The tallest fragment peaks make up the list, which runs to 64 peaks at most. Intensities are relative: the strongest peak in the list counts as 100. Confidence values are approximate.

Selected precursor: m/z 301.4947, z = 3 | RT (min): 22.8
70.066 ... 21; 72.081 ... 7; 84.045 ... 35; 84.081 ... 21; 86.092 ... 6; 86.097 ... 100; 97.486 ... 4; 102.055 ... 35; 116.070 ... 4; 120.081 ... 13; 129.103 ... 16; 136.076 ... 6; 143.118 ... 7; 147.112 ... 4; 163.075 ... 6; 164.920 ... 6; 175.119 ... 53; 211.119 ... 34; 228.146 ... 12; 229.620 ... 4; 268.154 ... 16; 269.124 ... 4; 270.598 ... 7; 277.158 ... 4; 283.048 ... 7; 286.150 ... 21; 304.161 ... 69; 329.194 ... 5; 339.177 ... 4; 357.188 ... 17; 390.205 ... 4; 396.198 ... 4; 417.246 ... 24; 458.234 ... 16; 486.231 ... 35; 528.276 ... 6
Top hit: AREELER
Estimated confidence: 99%
Close rivals: none
Theoretical neutral mass: 901.4617 Da; Explained intensity: 73%; Bonds covered: 5 of 6; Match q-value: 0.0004; Protein match: Serine/threonine-protein kinase GIN4 (GIN4, Q12263)
Identified fragments: imm(L/I) (86.097); y2 (304.161); y1 (175.119); imm(E-H2O) (84.045); imm(E) (102.055); b4 (486.231); b2-NH3 (211.119); y3 (417.246); y2-H2O (286.150); b3 (357.188); a4 (458.234); b2 (228.146); y4-H2O (528.276); a3 (329.194); b3-H2O (339.177)

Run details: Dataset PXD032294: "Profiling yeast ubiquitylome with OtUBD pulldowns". In terms of species, the sample is from Saccharomyces cerevisiae. Experimental condition: material: whole cell lysate, affinity pulldown eluate; medium: YPD; time: mid-exponential phase. Proteolysis: trypsin. The peptides were measured on Q Exactive.